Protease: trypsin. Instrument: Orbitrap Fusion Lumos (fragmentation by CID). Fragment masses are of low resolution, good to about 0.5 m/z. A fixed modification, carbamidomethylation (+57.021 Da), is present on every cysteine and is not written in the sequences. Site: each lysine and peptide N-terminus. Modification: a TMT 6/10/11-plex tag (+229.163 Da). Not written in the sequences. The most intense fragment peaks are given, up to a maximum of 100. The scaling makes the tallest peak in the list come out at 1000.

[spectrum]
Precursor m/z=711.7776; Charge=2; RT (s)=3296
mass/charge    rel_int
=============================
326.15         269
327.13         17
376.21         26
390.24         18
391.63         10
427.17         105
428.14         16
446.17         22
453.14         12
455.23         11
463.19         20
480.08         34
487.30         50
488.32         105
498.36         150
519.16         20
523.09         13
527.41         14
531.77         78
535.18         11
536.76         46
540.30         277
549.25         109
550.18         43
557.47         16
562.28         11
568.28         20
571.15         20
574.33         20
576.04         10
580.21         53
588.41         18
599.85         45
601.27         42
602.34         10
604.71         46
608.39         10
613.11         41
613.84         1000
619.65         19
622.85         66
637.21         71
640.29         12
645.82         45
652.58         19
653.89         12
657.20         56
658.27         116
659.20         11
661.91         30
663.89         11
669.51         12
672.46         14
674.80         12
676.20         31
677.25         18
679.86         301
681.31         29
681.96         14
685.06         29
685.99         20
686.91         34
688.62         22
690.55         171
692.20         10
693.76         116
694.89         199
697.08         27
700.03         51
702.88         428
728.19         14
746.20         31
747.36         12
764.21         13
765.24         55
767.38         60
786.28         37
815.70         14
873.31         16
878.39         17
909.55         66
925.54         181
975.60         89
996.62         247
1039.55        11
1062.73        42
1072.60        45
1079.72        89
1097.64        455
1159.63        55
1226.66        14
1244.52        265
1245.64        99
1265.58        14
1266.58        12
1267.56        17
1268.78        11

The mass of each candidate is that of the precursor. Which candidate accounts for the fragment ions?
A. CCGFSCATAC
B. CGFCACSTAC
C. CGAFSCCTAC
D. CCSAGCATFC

Final answer: D, CCSAGCATFC.

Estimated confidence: 0.99
Annotation: 326.15 (y2+); 427.17 (y3+); 428.14 (y3+ 13C); 498.36 (y4+); 637.21 (b3+); 658.27 (y5+); 659.20 (y5+ 13C); 690.55 (b4-H2O+); 702.88 (prec-H2O++); 765.24 (b5+); 786.28 (y7+); 925.54 (b6+); 996.62 (b7+); 1097.64 (b8+); 1244.52 (b9+); 1245.64 (b9+ 13C)